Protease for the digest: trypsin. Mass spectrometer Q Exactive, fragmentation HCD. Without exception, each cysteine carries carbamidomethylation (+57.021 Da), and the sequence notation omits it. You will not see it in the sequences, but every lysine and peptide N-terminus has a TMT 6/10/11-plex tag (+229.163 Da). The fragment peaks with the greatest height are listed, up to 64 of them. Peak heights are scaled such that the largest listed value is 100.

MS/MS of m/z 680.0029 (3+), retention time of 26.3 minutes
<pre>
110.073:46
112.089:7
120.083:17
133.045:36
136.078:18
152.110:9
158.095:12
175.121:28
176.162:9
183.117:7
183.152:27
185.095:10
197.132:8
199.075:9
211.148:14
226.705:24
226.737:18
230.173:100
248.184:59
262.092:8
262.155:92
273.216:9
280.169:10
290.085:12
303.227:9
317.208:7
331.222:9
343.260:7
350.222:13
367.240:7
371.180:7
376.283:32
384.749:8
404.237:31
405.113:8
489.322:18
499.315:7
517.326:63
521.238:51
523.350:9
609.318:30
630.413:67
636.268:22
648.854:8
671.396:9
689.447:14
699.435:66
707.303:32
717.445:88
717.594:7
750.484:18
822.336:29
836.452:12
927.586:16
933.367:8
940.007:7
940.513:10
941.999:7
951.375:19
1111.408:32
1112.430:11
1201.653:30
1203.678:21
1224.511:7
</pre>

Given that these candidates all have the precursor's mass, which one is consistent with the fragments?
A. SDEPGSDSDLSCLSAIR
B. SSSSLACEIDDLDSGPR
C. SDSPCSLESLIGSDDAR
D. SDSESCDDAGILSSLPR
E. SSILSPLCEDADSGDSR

Result: E, SSILSPLCEDADSGDSR.

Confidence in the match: 0.99
Matched peaks: 230.173 (intact tag), 262.155 (y2), 717.445 (b5), 630.413 (b4), 699.435 (b5-H2O), 517.326 (b3), 521.238 (y5), 133.045 (imm. C(cam)), 707.303 (y7), 1111.408 (y10), 404.237 (b2), 822.336 (y8), 175.121 (y1), 183.152 (int(PL-CO)), 636.268 (y6), 951.375 (y9), 927.586 (b7), 689.447 (a5), 211.148 (int(PL)), 290.085 (int(CE)), 158.095 (y1-NH3), 1112.430 (y10 M+1), 185.095 (int(SP)), 262.092 (int(CE-CO)), 933.367 (y9-H2O), 405.113 (int(CED)), 317.208 (b1), 112.089 (imm. R-NH3), 499.315 (b3-H2O), 371.180 (int(PLC))